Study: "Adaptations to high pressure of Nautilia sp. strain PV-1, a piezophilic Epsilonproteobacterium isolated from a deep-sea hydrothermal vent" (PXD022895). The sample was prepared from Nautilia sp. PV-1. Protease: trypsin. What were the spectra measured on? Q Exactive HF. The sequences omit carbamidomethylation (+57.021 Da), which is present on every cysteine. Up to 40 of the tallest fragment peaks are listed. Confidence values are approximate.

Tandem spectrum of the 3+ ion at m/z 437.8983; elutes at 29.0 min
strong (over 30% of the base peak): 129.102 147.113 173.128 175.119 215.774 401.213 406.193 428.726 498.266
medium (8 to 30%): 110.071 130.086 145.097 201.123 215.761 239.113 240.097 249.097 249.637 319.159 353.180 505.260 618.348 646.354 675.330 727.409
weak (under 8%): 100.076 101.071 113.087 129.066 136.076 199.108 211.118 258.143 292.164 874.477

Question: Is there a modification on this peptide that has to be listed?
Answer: Negative.

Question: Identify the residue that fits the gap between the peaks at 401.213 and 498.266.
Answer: The difference is 97.053, which corresponds to proline (P), residue mass 97.053.

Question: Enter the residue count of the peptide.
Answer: The peptide is 11 residues long.

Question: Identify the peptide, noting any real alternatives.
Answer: ATQHFTKPPER
Assignment confidence: 99%

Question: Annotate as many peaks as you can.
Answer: 175.119 y1; 401.213 y3; 498.266 y4; 249.637 y4^2; 727.409 y6; 874.477 y7; 145.097 a2; 101.071 Q immonium; 110.071 H immonium

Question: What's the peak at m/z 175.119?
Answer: m/z 175.119, ion y1, the last residue (R), charge 1+.

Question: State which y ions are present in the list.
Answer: y1, y3, y4, y6 and y7.

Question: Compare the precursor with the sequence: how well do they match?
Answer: Calc. m/z 437.8983, error 0.0 ppm.

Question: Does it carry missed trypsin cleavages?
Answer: No, none.